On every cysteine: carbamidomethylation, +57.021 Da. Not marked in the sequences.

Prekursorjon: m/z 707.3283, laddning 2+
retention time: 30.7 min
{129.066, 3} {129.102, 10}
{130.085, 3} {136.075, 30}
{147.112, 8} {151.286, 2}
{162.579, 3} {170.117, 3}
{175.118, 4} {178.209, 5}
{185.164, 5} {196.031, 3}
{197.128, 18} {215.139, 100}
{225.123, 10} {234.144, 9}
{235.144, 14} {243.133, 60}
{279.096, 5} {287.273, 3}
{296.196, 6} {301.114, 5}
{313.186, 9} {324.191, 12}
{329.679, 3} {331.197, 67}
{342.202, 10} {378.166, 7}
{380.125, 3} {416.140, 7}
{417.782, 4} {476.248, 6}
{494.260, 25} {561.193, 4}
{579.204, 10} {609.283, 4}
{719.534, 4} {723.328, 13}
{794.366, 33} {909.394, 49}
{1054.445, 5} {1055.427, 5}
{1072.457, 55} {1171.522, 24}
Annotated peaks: 129.102: y1-H2O, 130.085: y1-NH3, 136.075: Imm-Y, 147.112: y1, 215.139: a2, 225.123: b2-H2O, 234.144: y2, 243.133: b2, 279.096: int. YD, 301.114: int. DAN, 313.186: y3-H2O, 324.191: b3-H2O, 331.197: y3, 342.202: b3, 378.166: int. VYD, 416.140: int. DAND, 476.248: y4-H2O, 494.260: y4, 609.283: y5, 723.328: y6, 794.366: y7, 909.394: y8, 1054.445: y9-H2O, 1055.427: y9-NH3, 1072.457: y9, 1171.522: y10
Best hit: EIVYDANDYPSK
Posterior probability: 0.99
Calculated mass: 1412.6460 Da
Precursor error: -2.8 ppm
Matched intensity: 85%
Bonds covered: 10 of 11
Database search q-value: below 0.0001
Residues whose order the peaks leave open: E1-I2

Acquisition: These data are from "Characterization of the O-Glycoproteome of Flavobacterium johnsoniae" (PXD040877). Biological source: Flavobacterium johnsoniae UW101. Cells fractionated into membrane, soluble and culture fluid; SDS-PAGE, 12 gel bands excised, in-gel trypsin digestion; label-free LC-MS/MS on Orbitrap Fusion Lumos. Conditions of this sample: strain: UW101; extract: SDS-PAGE gel bands, trypsin digest. The peptides result from digestion with trypsin. Data were collected on Orbitrap Fusion Lumos.